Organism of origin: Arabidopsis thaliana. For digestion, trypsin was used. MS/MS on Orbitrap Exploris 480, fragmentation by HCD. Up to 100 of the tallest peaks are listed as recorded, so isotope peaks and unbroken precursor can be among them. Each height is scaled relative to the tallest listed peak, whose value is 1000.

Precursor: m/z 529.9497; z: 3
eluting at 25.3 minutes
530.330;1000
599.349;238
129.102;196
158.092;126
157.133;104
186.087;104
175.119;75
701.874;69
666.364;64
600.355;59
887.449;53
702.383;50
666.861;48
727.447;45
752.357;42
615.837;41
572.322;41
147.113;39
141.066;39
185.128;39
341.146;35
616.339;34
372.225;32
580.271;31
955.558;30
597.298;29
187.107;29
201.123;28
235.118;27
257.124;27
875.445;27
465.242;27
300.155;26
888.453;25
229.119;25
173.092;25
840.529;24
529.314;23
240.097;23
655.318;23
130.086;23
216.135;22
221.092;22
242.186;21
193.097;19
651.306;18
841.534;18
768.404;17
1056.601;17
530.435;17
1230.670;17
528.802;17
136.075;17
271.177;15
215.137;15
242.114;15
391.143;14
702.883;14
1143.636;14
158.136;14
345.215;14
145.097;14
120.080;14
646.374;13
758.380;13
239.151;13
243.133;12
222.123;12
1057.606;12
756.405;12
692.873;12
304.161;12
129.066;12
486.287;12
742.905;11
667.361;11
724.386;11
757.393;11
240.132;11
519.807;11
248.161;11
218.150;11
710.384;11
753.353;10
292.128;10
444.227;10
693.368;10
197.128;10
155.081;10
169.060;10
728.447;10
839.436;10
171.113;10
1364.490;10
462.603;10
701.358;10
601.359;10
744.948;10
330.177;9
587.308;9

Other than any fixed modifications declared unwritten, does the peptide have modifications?
No modifications to list.

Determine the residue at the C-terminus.
Arginine, written R.

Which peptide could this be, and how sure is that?
NAATSSTDLKPVVER
Confidence in the match: 0.99
Alternative assignments: none

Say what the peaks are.
int(AT-CO) 145.097
int(AT-H2O) 155.081
a2 158.092
b2-NH3 169.060
int(AT) 173.092
y1 175.119
b2 186.087
int(PV) 197.128
int(DL-CO) 201.123
int(DL) 229.119
b3-NH3 240.097
int(LK) 242.186
b3 257.124
y2 304.161
b4-NH3 341.146
int(SSTD) 391.143
y10^2 572.322
y5 599.349
y5+i 600.355
y5+2i 601.359
y11^2 615.837
y11^2+i 616.339
y12^2 666.364
y12^2+i 666.861
y12^2+2i 667.361
y13-H2O^2 692.873
y13-H2O^2+i 693.368
y13^2 701.874
y6 727.447
y6+i 728.447
y7 840.529
y7+i 841.534
y8 955.558
y9 1056.601
y9+i 1057.606
y10 1143.636
y11 1230.670

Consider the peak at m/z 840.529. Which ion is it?
Peak at m/z 840.529, assigned y7: the last 7 residues (LKPVVER), charge 1+.